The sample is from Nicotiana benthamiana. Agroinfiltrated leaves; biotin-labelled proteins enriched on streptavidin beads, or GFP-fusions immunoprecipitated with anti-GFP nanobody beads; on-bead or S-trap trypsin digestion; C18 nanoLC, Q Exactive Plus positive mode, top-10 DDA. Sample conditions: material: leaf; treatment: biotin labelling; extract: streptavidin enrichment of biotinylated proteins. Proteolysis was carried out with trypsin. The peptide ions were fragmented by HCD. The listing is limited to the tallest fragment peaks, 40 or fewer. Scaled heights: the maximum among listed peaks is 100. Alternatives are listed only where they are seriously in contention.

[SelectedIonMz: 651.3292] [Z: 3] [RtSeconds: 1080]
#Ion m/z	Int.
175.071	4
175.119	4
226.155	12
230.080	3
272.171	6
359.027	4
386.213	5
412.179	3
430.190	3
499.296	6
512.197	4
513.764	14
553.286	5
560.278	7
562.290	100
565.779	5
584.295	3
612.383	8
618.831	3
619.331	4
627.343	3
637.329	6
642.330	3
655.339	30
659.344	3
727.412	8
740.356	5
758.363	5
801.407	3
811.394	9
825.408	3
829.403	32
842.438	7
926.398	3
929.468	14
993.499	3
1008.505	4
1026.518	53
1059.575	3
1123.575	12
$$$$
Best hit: SSPKPSSSAPPSDDLLNPR (0.99)
Theoretical neutral mass: 1950.9647 Da | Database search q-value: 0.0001 | From protein: TOM1-like protein 2 (A0A1P8SF07) | Position in protein: 384-402 | Observed mass: 1950.966 Da | Order not fixed by the main ion series: P3-S6
Peak labels:
b(2) 175.071
y(1) 175.119
PK internal 226.155
y(2) 272.171
y(3) 386.213
PSSSA internal 430.190
y(4) 499.296
PPSDD internal 512.197
y(9)++ 513.764
y(10)-H2O++ 553.286
y(10)++ 562.290
b(6) 584.295
y(5) 612.383
y(6) 727.412
b(8)-H2O 740.356
b(8) 758.363
a(9) 801.407
b(9)-H2O 811.394
y(7)-NH3 825.408
b(9) 829.403
y(7) 842.438
y(8) 929.468
y(9)-H2O 1008.505
y(9) 1026.518
y(10) 1123.575